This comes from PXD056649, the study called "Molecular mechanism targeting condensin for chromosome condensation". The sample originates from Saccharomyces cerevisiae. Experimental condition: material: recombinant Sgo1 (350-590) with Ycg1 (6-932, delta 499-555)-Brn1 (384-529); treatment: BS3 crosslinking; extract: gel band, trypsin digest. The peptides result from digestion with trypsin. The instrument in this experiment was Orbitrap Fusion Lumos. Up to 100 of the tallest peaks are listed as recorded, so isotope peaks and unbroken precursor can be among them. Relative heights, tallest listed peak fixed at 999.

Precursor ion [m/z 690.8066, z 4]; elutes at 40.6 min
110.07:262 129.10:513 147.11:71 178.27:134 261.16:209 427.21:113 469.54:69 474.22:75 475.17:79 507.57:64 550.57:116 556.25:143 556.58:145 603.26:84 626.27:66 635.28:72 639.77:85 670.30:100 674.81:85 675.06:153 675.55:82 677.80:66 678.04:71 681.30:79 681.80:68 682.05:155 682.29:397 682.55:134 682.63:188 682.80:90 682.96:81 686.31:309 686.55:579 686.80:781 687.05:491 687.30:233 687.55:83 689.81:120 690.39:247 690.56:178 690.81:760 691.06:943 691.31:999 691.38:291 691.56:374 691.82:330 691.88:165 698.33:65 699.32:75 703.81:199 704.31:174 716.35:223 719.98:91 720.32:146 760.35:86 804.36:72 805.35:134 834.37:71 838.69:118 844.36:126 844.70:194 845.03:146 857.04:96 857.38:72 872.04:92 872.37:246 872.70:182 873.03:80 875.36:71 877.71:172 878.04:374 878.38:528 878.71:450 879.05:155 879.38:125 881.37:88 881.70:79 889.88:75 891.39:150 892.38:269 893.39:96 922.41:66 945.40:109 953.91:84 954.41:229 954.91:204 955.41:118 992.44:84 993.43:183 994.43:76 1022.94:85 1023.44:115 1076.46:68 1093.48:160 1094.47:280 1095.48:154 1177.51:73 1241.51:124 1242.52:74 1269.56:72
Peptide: KTEDEIHEDTAHLM(ox)TTSNNNSN(deam)NK, probable or KTEDEIHEDTAHLM(ox)TTSNNN(deam)SNNK, outside chance or KTEDEIHEDTAHLM(ox)TTSNN(deam)NSNNK, outside chance
The peaks do not settle the modification site.
PTMs: oxidation on M14 and deamidation on N22
Chemical formula: C109H174N34O48S
Calculated mass: 2759.1940 Da
Mass error: +1.2 ppm
Intensity explained: 79%
Backbone bonds with an ion: 16 of 23
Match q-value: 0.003
Protein: Shugoshin (SGO1, Q08490)
Location: 449-472
Organism: Saccharomyces cerevisiae
Ion assignments (top candidate): {"110.07": "imm. H", "129.10": "y1-H2O", "147.11": "y1", "261.16": "y2", "427.21": "b7^2", "469.54": "b12^3", "474.22": "b4", "475.17": "TEDE internal", "556.25": "b14^3", "556.58": "b14^3+i", "603.26": "b5", "626.27": "b11-H2O^2", "635.28": "b11^2", "674.81": "prec-CH4SO^4", "675.06": "prec-CH4SO^4+i", "677.80": "y12^2", "682.29": "y18^3", "682.63": "y18^3+i", "682.96": "y18^3+2i", "686.31": "prec-H2O^4", "686.55": "prec-NH3^4", "686.80": "prec-NH3^4+i", "687.05": "prec-NH3^4+2i", "687.30": "prec-NH3^4+3i", "690.81": "prec^4", "691.06": "prec^4+i", "691.31": "prec^4+2i", "691.56": "prec^4+3i", "698.33": "b6-H2O", "699.32": "b6-NH3", "703.81": "b12^2", "704.31": "b12^2+i", "716.35": "b6", "719.98": "y19^3", "720.32": "y19^3+i", "760.35": "b13^2", "805.35": "y7", "844.36": "y22^3", "844.70": "y22^3+i", "845.03": "y22^3+2i", "872.04": "b23^3", "872.37": "b23^3+i", "872.70": "b23^3+2i", "873.03": "b23^3+3i", "875.36": "y8-NH3", "878.04": "y23^3", "878.38": "y23^3+i", "878.71": "y23^3+2i", "879.05": "y23^3+3i", "881.37": "y16-NH3^2", "889.88": "y16^2", "892.38": "y8", "893.39": "y8+i", "922.41": "y17-CH4SO^2", "945.40": "y17-H2O^2", "954.41": "y17^2", "954.91": "y17^2+i", "955.41": "y17^2+2i", "993.43": "y9", "994.43": "y9+i", "1022.94": "y18^2", "1023.44": "y18^2+i", "1076.46": "y10-H2O", "1094.47": "y10", "1095.48": "y10+i", "1177.51": "y11-CH4SO", "1241.51": "y11", "1242.52": "y11+i", "1269.56": "b11"}